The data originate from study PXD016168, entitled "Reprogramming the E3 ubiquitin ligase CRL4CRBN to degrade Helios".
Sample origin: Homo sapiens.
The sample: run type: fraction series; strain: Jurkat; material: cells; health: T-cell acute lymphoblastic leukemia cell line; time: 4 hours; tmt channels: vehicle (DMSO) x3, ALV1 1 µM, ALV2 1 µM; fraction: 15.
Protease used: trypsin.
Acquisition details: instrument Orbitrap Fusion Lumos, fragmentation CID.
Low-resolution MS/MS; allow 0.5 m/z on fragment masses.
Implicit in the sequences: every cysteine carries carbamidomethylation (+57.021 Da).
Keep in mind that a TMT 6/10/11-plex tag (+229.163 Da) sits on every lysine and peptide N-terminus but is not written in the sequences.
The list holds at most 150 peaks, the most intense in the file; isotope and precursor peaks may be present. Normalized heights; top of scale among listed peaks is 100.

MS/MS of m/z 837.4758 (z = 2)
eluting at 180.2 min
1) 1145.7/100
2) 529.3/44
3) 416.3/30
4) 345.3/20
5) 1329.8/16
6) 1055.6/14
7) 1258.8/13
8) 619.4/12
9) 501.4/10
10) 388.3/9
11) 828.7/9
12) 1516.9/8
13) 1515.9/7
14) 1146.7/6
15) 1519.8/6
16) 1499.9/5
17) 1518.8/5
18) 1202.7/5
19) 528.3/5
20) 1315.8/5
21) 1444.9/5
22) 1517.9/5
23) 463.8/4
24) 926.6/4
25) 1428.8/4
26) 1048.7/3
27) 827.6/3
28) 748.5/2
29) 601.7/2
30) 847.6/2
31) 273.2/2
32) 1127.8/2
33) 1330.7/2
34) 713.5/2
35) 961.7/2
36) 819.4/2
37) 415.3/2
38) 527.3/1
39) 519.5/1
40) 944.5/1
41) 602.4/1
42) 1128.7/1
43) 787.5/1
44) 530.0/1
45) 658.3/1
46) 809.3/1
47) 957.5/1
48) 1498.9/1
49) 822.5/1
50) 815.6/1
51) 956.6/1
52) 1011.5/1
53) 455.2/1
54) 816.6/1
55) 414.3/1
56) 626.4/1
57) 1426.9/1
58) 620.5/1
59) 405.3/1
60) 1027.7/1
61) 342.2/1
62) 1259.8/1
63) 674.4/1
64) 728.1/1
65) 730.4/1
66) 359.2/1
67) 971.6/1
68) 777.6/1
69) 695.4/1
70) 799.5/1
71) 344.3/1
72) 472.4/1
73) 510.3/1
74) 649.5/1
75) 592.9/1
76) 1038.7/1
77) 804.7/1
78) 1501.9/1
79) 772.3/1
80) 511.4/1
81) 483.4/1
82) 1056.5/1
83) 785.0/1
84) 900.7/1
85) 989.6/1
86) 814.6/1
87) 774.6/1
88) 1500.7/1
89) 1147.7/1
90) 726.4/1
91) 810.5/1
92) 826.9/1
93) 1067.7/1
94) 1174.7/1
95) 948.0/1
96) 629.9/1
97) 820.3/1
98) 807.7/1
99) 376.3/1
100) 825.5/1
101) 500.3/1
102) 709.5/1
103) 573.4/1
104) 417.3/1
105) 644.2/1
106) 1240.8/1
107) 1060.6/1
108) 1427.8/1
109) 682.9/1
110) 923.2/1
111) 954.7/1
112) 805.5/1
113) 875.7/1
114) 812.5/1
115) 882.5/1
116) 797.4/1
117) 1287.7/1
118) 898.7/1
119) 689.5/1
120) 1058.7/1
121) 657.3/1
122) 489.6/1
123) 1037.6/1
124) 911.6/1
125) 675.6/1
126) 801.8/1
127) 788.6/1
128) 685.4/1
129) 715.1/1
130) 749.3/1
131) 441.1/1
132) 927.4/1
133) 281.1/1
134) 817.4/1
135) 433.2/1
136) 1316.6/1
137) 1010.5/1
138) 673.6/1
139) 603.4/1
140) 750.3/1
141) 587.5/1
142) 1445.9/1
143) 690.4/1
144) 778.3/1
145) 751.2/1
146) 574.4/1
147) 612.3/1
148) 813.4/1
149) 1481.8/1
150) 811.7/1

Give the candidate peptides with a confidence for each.
DALPSNVEFLLAR [99%]

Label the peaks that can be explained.
* 1145.7 = y10
* 529.3 = b3
* 416.3 = b2
* 345.3 = b1
* 1329.8 = y12
* 1055.6 = b8
* 1258.8 = y11
* 619.4 = y5
* 501.4 = a3
* 388.3 = a2
* 828.7 = p-18^2+
* 1146.7 = y10 iso1
* 1499.9 = b12
* 1202.7 = b9
* 1315.8 = b10
* 926.6 = b7
* 1428.8 = b11
* 1048.7 = y9
* 827.6 = b6
* 748.5 = y6
* 847.6 = y7
* 1127.8 = y10-18
* 1330.7 = y12 iso1
* 713.5 = b5
* 620.5 = y5 iso1
* 1259.8 = y11 iso1
* 1056.5 = b8 iso1
* 1500.7 = b12 iso1
* 417.3 = b2 iso1
* 749.3 = y6 iso1
* 927.4 = b7 iso1
* 1316.6 = b10 iso1

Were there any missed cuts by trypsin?
No site was missed.